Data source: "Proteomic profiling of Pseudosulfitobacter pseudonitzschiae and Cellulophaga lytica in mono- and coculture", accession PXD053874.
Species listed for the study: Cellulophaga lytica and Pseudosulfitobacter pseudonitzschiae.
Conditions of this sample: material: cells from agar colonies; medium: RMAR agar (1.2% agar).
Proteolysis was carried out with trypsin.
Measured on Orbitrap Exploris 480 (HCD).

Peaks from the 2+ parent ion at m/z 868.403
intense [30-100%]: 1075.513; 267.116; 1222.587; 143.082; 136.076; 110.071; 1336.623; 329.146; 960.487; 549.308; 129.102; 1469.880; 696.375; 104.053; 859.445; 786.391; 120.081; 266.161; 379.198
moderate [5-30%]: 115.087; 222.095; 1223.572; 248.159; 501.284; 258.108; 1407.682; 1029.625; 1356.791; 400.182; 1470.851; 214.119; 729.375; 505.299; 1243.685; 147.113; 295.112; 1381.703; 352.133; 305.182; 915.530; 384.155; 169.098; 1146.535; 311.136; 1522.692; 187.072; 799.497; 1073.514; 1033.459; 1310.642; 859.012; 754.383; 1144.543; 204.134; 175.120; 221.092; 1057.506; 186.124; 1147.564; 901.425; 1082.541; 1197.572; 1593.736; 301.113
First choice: AAADANFDTYFGLMTK - 0.99
Chemical formula: C78H114N18O25S; Calculated mass: 1734.7923 Da; Explained intensity: 55%; Bond coverage: 13 of 15; Protein's organism: Cellulophaga lytica; Precursor neutral mass: 1734.791 Da; Order taken from the database: G12-L13
Peak identities: 1075.513 y9, 1222.587 y10, 143.082 b2, 136.076 Y immonium, 1336.623 y11, 329.146 b4, 960.487 y8, 549.308 y5, 129.102 y1-H2O, 696.375 y6, 104.053 M immonium, 859.445 y7, 120.081 F immonium, 379.198 y3, 115.087 a2, 248.159 y2, 258.108 int(AAD), 1407.682 y12, 400.182 b5, 214.119 b3, 147.113 y1, 311.136 b4-H2O, 1522.692 y13, 187.072 int(AD), 1057.506 y9-H2O, 186.124 a3, 1593.736 y14, 301.113 int(DAN)
Probably mixed in: MYGYLYQNTDKNFTVLHALDGYDEISLTGK (4+, m/z 868.17): 204.134 y2, 295.112 b2, 305.182 y3, 352.133 b3, 505.299 y5, 1082.541 y10, 1197.572 y11, 1310.642 y12